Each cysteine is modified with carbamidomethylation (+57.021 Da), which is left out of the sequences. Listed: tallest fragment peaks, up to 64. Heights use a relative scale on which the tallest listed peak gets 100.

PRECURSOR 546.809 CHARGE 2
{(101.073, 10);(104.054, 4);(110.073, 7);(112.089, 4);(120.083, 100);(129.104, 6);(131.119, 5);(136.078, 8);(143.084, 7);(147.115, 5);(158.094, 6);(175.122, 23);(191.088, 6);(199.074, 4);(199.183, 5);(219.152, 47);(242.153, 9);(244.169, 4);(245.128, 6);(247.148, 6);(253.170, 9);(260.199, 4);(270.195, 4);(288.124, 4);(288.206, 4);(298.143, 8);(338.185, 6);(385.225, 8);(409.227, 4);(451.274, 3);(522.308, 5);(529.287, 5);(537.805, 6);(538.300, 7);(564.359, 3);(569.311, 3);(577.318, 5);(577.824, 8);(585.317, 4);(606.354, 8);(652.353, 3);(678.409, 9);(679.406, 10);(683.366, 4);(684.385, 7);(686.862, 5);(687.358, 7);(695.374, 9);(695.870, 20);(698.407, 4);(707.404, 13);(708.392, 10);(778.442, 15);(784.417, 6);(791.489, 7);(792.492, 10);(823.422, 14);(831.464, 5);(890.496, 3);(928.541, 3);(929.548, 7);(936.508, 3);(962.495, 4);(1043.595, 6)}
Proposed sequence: LRDWLFSR
Conf.: 0.65
Other possibilities: LRDWIFSR - 0.30
Leucine and isoleucine cannot be told apart here.
What each peak is, assuming the first:
* 112.089 = immonium R-NH3
* 120.083 = immonium F
* 158.094 = y1-NH3
* 175.122 = y1
* 245.128 = y2-NH3
* 253.170 = b2-NH3
* 270.195 = b2
* 385.225 = b3
* 409.227 = y3
* 522.308 = y4
* 537.805 = parent-H2O²⁺
* 538.300 = parent-NH3²⁺
* 684.385 = b5
* 708.392 = y5
* 823.422 = y6
* 831.464 = b6
* 962.495 = y7-NH3

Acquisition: Experimental condition: material: bacterial cells; medium: meat simulation medium; time: exponential growth phase. Enzyme used for proteolysis: trypsin. Spectra were acquired by HCD fragmentation; the instrument was Q Exactive HF-X.